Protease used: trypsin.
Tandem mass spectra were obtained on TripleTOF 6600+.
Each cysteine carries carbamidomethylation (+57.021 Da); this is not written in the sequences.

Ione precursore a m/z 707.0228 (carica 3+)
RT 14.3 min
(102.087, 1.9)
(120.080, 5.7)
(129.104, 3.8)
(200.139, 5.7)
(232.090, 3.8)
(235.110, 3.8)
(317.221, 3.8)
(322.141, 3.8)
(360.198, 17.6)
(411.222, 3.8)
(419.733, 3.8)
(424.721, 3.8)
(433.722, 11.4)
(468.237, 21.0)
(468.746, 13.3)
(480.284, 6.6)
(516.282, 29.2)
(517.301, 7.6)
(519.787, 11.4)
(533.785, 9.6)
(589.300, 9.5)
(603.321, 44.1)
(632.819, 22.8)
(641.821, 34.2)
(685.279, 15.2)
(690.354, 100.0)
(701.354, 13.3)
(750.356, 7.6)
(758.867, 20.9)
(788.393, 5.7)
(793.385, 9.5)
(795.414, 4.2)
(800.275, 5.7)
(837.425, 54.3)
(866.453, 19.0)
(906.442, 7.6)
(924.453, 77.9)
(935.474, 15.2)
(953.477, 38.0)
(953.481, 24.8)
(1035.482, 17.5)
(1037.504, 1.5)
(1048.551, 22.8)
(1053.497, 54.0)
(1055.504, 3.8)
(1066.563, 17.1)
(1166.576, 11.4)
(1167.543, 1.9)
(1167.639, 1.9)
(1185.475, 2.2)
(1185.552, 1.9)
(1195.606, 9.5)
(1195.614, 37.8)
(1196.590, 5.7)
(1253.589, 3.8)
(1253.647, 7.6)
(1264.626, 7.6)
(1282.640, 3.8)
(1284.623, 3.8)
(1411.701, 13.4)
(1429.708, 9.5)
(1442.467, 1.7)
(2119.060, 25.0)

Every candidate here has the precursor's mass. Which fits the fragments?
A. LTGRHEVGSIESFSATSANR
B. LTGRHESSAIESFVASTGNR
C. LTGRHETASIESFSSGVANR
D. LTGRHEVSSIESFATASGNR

It's C: LTGRHETASIESFSSGVANR. b and y ions matched: 2 for A, 1 for B, 19 for C and 1 for D.

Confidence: 0.99
Labelled peaks:
- 360.198: y3
- 516.282: y5
- 603.321: y6
- 690.354: y7
- 837.425: y8
- 924.453: y9
- 1053.497: y10
- 1166.576: y11
- 795.414: b7
- 866.453: b8
- 433.722: b8++
- 953.481: b9
- 1066.563: b10
- 533.785: b10++
- 1195.606: b11
- 1282.640: b12
- 641.821: b12++
- 1429.708: b13
- 758.867: b14++
- 906.442: y9-H2O
- 1035.482: y10-H2O
- 424.721: b8-H2O++
- 935.474: b9-H2O
- 468.237: b9-H2O++
- 1048.551: b10-H2O
- 589.300: b11-H2O++
- 1264.626: b12-H2O
- 632.819: b12-H2O++
- 1411.701: b13-H2O
- 750.356: b14-NH3++
- 793.385: b15-H2O++
- 701.354: parent-NH3+++
- 2119.060: parent
- 235.110: internal-SF
- 322.141: internal-SFS
- 120.080: Imm-F